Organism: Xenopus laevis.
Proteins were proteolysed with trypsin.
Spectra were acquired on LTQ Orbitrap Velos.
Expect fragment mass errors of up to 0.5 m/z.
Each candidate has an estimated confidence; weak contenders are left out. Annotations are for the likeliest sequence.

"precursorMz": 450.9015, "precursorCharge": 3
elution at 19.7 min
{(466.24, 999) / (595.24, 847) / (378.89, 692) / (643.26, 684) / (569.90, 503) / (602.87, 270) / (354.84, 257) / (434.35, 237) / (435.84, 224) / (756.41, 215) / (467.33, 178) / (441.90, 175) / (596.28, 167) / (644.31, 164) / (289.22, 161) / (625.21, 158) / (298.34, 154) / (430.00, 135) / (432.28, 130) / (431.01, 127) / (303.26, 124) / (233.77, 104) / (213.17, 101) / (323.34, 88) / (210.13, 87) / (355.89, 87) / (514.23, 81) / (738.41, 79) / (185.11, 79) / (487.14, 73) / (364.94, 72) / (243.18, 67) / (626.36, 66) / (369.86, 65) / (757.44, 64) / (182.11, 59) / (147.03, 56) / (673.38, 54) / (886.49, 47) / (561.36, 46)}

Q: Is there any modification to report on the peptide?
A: Nope.

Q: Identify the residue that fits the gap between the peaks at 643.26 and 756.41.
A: Here the gap is 113.15, a match for leucine or isoleucine (L/I) with its residue mass of 113.08.

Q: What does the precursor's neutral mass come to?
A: Multiplying (m/z − 1.00728) by 3 gives a neutral mass of 1349.683 Da.

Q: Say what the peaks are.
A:
y1 147.03
a2 185.11
b2 213.17
y3++ 233.77
y4++ 298.34
y2 303.26
y5++ 354.84
b7-H2O++ 369.86
b7++ 378.89
b8-H2O++ 434.35
y3 466.24
y3 isotope 467.33
b5 514.23
y9++ 569.90
y4 595.24
y4 isotope 596.28
b10++ 602.87
b6 643.26
b6 isotope 644.31
b7-H2O 738.41
b7 756.41
b7 isotope 757.44

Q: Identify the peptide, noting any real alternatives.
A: VISVDELEYRQ (confidence 0.99)

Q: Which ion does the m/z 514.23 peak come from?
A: That's b5 at m/z 514.23, in other words the first 5 residues (VISVD), charge 1+.